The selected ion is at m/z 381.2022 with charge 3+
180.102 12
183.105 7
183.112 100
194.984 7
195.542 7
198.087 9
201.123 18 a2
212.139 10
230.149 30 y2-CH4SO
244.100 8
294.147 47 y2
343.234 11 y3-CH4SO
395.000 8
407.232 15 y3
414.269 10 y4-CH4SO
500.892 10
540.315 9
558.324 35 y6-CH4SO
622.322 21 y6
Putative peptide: EVYKGSAIM[Oxidation]K
Assignment confidence: 0.90
Calculated mass: 1140.5849 Da | Explained intensity: 50% | Cleavages seen: 3 of 9 | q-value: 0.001 | Protein match: Bacteriochlorophyllide d C-12(1)-methyltransferase (bchR, Q8KCU0) | Protein's organism: Chlorobaculum tepidum

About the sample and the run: The sample was taken from Chlorobaculum tepidum TLS. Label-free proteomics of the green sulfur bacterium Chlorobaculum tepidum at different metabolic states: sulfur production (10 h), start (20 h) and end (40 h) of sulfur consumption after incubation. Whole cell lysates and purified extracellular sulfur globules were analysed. Experimental condition: material: whole cell lysate; time: 40 hours post incubation. Digestion enzyme: trypsin. Fragmentation was done with HCD.